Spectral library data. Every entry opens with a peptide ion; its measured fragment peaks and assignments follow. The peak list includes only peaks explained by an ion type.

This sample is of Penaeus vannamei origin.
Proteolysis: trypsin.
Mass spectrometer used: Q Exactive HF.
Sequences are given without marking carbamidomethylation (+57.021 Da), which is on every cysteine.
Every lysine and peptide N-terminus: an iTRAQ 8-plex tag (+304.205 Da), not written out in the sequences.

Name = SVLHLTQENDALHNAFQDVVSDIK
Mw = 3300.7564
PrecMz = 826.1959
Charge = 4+
m/z;relative abundance (%);assignment
110.071;100;imm H
187.107;7;int(VS)
251.150;7;int(LH)
252.108;8;int(HN)
371.229;87;b4^2+
391.160;8;int(FQD)
392.238;10;b1
427.771;31;b5^2+
451.313;95;y1
469.290;14;b6-H2O^2+
478.295;23;b6^2+
491.308;20;b2
533.321;9;b7-H2O^2+
542.327;11;b7^2+
564.397;57;y2
588.313;13;b13^3+
604.393;66;b3
606.846;14;b8^2+
626.331;37;b14^3+
650.010;36;b15^3+
679.425;23;y3
699.033;8;b16^3+
721.381;29;b10^2+
741.454;23;b4
741.714;11;b17^3+
756.899;34;b11^2+
766.456;70;y4
780.061;62;b18^3+
813.442;17;b12^2+
854.538;8;b5
865.528;38;y5
881.973;8;b13^2+
938.993;8;b14^2+
964.597;9;y6
974.513;13;b15^2+
1079.621;10;y7
1169.596;18;b18^2+
Confidence: secure

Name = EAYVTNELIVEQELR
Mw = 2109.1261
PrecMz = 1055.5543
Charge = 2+
m/z;relative abundance (%);assignment
136.074;14;imm Y
175.116;41;y1
288.199;29;y2
305.205;17;intact tag
357.173;8;int(NEL)
406.253;11;a1
434.247;100;b1
477.288;8;a2
505.283;54;b2
545.296;21;y4
640.355;19;a3
668.344;44;b3
674.336;11;y5
767.414;26;b4
773.401;13;y6
886.483;10;y7
982.504;7;b6
999.567;15;y8
1046.551;8;precursor-H2O^2+
1047.046;12;precursor-NH3^2+
1111.544;16;b7
1224.612;12;b8
1242.638;10;y10
1343.700;36;y11
1442.769;22;y12
1605.819;19;y13
1676.851;26;b12-NH3
Confidence: probable

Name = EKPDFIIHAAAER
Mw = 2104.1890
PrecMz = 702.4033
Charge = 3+
m/z;relative abundance (%);assignment
110.072;98;imm H
175.119;100;y1
433.779;26;b2^2+
434.249;39;b1
517.277;16;y5
539.821;37;b4^2+
613.357;20;b5^2+
654.332;22;y6
669.900;15;b6^2+
767.416;14;y7
1027.576;17;y9
1239.653;18;y11
Confidence: secure